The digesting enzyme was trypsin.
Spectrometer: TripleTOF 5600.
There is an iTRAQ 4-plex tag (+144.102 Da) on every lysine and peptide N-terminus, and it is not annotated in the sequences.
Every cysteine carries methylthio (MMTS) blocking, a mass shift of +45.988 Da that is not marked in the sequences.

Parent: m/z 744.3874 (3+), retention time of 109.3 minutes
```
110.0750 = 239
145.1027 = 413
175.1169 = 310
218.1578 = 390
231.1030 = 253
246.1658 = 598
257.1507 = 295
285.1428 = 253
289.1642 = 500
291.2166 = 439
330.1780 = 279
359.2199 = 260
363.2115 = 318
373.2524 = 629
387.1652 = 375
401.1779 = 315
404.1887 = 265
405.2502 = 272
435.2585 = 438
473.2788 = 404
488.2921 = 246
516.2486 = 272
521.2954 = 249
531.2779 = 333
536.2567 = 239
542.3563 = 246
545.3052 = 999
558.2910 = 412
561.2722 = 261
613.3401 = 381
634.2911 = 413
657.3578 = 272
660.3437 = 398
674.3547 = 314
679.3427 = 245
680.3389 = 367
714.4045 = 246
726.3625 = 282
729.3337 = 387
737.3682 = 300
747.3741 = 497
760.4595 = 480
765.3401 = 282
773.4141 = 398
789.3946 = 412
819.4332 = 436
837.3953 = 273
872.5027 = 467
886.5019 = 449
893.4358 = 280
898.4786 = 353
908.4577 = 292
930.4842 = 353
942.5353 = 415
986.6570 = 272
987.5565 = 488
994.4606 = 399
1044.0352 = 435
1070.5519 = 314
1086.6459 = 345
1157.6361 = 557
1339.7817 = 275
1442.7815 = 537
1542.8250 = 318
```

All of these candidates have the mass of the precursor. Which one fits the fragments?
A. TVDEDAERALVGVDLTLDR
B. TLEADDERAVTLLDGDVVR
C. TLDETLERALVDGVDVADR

B: TLEADDERAVTLLDGDVVR. The b and y ion matches total 2 for A, 11 for B and 2 for C.

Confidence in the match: confident
Peak assignments: y1 175.1169, a1 218.1578, y3 373.2524, int(DER) 401.1779, b3 488.2921, y5 545.3052, y6 660.3437, b5 674.3547, y7 773.4141, y8 886.5019, y9 987.5565, y11 1157.6361, y13 1442.7815